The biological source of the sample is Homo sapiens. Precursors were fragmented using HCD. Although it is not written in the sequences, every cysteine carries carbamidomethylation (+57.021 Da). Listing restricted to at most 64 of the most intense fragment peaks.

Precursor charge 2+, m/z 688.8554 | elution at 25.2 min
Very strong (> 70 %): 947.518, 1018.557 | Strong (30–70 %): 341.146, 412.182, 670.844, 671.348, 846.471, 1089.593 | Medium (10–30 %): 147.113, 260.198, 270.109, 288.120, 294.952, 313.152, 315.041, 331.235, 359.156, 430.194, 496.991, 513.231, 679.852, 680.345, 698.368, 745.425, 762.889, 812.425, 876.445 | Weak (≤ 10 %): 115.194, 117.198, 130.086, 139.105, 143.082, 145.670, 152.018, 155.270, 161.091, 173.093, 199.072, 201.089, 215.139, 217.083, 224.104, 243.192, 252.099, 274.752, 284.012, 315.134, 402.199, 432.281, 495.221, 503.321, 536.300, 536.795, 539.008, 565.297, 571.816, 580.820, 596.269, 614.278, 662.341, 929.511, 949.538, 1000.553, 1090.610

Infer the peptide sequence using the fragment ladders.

Taking the precursor at m/z 688.8554 with its charge of 2+, we get a neutral mass of 1375.696 Da.

y ladder as read from the C-terminus, with water plus a proton (19.018) as the base:
y1 147.113: +128.095 = K
y2 260.198: +113.085 = L/I
y3 331.235: +71.037 = A
y4 432.281: +101.046 = T
y5 503.321: +71.040 = A
y7 745.425: +242.104 = a gap, perhaps N + Q
y8 846.471: +101.046 = T
y9 947.518: +101.047 = T
y10 1018.557: +71.039 = A
y11 1089.593: +71.036 = A
From the last y ion to the intact peptide (MH+): 287.11 = a gap, perhaps T + W

b ions: N-terminus first, starting mass one proton (1.007):
b2 217.083: +216.076 = a gap, perhaps D + T, or E + S
b3 288.120: +71.037 = A
b4 359.156: +71.036 = A
b5 430.194: +71.038 = A

From these steps alone: {216.076}AAATT{242.104}ATALK. L is written for L/I.

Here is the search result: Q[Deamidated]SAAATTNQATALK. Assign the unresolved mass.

The gap of 216.076 is Q[Deamidated]S, calculated 216.075.
The gap of 242.104 is NQ, calculated 242.102.
Calculated mass 1375.694 Da; observed 1375.696 Da.

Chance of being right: 0.99
Assigned peaks: {"y1-NH3": 130.086, "int AA": 143.082, "y1": 147.113, "int AT": 173.093, "b2-H2O": 199.072, "b2": 217.083, "y2": 260.198, "b3-H2O": 270.109, "b3": 288.120, "y3": 331.235, "b4-H2O": 341.146, "b4": 359.156, "a5": 402.199, "b5-H2O": 412.182, "b5": 430.194, "y4": 432.281, "y5": 503.321, "b6-H2O": 513.231, "y11-H2O 2+": 536.300, "y12-H2O 2+": 571.816, "y12 2+": 580.820, "b7-H2O": 614.278, "p-H2O 2+": 679.852, "p-NH3 2+": 680.345, "y7": 745.425, "y8": 846.471, "y9-H2O": 929.511, "y9": 947.518, "y10-H2O": 1000.553, "y10": 1018.557, "y11": 1089.593}